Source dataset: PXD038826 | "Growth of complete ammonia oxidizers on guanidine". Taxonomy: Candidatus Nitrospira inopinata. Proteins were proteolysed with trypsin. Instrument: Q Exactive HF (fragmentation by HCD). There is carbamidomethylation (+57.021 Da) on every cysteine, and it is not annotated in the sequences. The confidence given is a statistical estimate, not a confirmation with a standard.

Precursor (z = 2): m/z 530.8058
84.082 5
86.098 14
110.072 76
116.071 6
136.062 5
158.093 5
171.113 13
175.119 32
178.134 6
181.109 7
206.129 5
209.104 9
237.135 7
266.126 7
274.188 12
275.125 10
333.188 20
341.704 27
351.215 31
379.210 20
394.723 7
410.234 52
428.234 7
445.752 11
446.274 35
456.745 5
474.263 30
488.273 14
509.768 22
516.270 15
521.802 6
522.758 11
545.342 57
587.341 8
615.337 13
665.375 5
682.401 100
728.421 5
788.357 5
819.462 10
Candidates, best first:
  LGAHHVIGTR	99%
Mods: none | Chemical formula: C46H77N17O12 | Theoretical neutral mass: 1059.5938 Da | Error: +3.1 ppm | Bonds covered: 8 of 9 | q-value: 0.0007 | Taxon: Candidatus Nitrospira
Annotated peaks: 86.10 = imm L/I, 110.07 = imm H, 158.09 = y1-NH3, 171.11 = b2, 175.12 = y1, 181.11 = internal AH-CO, 209.10 = internal AH, 237.14 = internal HV, 266.13 = internal GAH, 275.13 = internal HH, 333.19 = y3, 341.70 = y6++, 351.22 = a4, 379.21 = b4, 410.23 = y7++, 445.75 = y8++, 446.27 = y4, 474.26 = y9++, 488.27 = a5, 516.27 = b5, 521.80 = precursor-H2O++, 545.34 = y5, 587.34 = a6, 615.34 = b6, 665.38 = y6-NH3, 682.40 = y6, 728.42 = b7, 819.46 = y7